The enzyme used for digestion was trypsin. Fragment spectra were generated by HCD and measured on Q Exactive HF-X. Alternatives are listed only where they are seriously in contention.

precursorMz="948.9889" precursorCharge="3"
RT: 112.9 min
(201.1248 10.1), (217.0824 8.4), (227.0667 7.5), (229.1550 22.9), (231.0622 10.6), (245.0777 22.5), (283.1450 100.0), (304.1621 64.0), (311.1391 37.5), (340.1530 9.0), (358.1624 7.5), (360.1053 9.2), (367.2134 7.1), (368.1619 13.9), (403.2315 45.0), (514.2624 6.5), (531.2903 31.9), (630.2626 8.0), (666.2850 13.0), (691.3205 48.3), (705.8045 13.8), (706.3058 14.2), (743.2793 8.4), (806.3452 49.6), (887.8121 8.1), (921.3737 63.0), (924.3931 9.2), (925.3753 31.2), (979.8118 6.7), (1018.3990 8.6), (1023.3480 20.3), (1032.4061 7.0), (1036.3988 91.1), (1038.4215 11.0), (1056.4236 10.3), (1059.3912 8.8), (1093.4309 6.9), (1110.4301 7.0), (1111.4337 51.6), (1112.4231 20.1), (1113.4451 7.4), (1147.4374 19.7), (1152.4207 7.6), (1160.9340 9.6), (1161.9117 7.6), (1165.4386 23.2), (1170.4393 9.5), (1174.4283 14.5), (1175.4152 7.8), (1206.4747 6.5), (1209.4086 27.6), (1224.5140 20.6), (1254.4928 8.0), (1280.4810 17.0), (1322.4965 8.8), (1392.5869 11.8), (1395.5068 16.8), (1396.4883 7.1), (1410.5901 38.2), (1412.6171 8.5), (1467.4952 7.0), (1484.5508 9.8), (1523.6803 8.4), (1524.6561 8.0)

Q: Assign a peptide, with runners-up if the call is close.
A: YFGFDDLS(+79.97)ES(+79.97)EDDEDDDC(+57.02)QVER (prob. 99%)

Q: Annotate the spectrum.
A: a2 at 283.1450, y8 at 1036.3988, y2 at 304.1621, y7 at 921.3737, y6 at 806.3452, y5 at 691.3205, y3 at 403.2315, b2 at 311.1391, y4 at 531.2903, y9 at 1165.4386, int ED at 245.0777, y9-H2O at 1147.4374, y10 at 1280.4810, y11 at 1395.5068, b3 at 368.1619, int DD at 231.0622, b9-H3PO4 at 1056.4236, int EDD at 360.1053, y8-H2O at 1018.3990, int ED-CO at 217.0824, b5 at 630.2626, int ED-H2O at 227.0667, b12-H3PO4 at 1467.4952, y4-NH3 at 514.2624

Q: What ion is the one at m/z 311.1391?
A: The peak at m/z 311.1391 is b2: the first 2 residues (YF), charge 1+.

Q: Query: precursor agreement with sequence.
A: With a calculated m/z of 948.9842, the error comes to +5.0 ppm.

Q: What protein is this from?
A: Wings apart-like protein homolog (WAPL, Q7Z5K2), residues 452 to 473.